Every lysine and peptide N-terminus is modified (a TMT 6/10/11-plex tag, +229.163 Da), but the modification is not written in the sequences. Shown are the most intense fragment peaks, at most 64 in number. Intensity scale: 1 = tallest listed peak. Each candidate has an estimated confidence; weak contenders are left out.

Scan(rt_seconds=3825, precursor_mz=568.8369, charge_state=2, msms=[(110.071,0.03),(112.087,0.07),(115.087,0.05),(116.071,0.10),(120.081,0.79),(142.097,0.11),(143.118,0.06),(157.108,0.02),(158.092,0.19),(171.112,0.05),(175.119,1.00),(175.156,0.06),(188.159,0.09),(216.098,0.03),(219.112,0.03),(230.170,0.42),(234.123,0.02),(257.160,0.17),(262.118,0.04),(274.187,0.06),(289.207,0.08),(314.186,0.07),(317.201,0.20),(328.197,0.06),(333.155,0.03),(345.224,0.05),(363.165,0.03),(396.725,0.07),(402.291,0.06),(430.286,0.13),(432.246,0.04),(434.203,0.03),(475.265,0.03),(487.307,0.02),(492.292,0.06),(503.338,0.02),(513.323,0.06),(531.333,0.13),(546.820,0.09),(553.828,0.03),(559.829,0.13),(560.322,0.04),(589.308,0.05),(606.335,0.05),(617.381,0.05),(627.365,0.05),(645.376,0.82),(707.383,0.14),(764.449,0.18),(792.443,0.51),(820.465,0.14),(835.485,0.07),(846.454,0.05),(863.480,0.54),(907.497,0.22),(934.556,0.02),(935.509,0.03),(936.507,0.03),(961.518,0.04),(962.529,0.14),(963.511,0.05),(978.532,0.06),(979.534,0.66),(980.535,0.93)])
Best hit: SLTNFAVR, probability 99%
Modifications: only the fixed ones | Chemical formula: C48[13C]4H86N13[15N]O14 | Theoretical neutral mass: 1135.6552 Da | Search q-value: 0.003 | Organism: Plasmodium falciparum | Termini: one end was not made by the enzyme
Interpreted peaks: 175.119: y1; 274.187: y2; 345.224: y3; 492.292: y4; 606.335: y5; 707.383: y6; 820.465: y7; 317.201: b1; 430.286: b2; 531.333: b3; 645.376: b4; 792.443: b5; 863.480: b6; 157.108: y1-H2O; 158.092: y1-NH3; 257.160: y2-NH3; 328.197: y3-NH3; 475.265: y4-NH3; 589.308: y5-NH3; 513.323: b3-H2O; 627.365: b4-H2O; 846.454: b6-NH3; 289.207: a1; 402.291: a2; 503.338: a3; 617.381: a4; 764.449: a5; 835.485: a6; 559.829: p-H2O++; 560.322: p-NH3++; 143.118: internal-AV-CO; 171.112: internal-AV; 216.098: internal-TN; 219.112: internal-FA; 234.123: internal-NF-CO; 262.118: internal-NF; 333.155: internal-NFA; 363.165: internal-TNF; 434.203: internal-TNFA; 112.087: imm R-NH3; 120.081: imm F; 230.170: intact tag

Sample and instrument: The sample comes from Plasmodium falciparum. The study characterises the rhoptry protein ARO and its interacting protein AIP in Plasmodium falciparum and their role in red blood cell invasion. Proximity biotinylation (DiQ-BioID) was used: parasites expressing PfAIP-2xFKBP-GFP and a mCherry-FRB-BirA* ligase were split into rapalog-treated and untreated cultures, biotinylated proteins were enriched and compared by TMT labelling. Sample details: material: schizont-infected erythrocytes; genotype: PfAIP-2xFKBP-GFP with mCherry-FRB-BirA* ligase; extract: streptavidin enrichment of biotinylated proteins; method: TMT labelling, nanoLC-MS/MS Q Exactive Plus, positive DDA; mixed samples: rapalog-treated and untreated. Enzyme: trypsin.